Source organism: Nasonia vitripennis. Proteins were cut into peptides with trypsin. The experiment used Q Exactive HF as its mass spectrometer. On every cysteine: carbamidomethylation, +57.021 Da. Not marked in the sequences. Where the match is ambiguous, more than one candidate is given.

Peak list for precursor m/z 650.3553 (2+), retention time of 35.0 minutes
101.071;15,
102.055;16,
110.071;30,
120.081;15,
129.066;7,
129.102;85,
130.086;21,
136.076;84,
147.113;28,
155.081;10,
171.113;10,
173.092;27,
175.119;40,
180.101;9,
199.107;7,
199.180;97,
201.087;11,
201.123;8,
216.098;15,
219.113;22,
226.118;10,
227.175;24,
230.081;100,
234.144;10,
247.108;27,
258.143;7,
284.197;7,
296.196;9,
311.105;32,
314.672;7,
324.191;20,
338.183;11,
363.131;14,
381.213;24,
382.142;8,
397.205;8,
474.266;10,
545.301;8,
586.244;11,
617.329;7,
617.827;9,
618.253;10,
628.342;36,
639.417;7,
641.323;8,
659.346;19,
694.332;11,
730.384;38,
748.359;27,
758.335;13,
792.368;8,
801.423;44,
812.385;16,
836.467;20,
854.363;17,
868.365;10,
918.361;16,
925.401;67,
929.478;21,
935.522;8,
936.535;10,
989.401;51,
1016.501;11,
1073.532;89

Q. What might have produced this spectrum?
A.
* LIGSQAANAAVER (confident, 99%)

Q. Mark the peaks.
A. immonium Q (101.071) | immonium E (102.055) | y1 (175.119) | a2 (199.180) | b2 (227.175) | internal IGS (258.143) | b3 (284.197) | y4 (474.266) | y5 (545.301) | y6 (659.346) | y7 (730.384) | y8 (801.423) | y9 (929.478) | y10 (1016.501) | y11 (1073.532)